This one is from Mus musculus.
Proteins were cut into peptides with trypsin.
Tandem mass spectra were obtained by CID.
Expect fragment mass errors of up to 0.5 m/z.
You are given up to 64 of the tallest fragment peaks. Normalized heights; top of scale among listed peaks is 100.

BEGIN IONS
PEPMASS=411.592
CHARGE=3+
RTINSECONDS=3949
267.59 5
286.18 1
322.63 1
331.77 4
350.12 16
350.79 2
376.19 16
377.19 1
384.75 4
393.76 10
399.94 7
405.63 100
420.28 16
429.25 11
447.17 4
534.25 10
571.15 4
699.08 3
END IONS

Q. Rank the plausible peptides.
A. (+229.16)-DLLQSAK(+229.16), 0.99

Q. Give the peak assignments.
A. 405.63 prec-H2O(3+) | 420.28 b6-H2O(2+) | 350.12 b4(2+) | 376.19 y1 | 429.25 b6(2+) or y2-H2O | 393.76 b5(2+) | 534.25 y3 | 267.59 y3(2+) | 571.15 b3 | 331.77 y4(2+) | 447.17 y2 | 384.75 b5-H2O(2+) | 377.19 y1 M+1

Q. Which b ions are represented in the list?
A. b3, b4 and b5.

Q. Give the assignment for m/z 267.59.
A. mz=267.59; ion=y3(2+); description=the last 3 residues (SAK), charge 2+

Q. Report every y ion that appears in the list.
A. y1, y2, y3 and y4.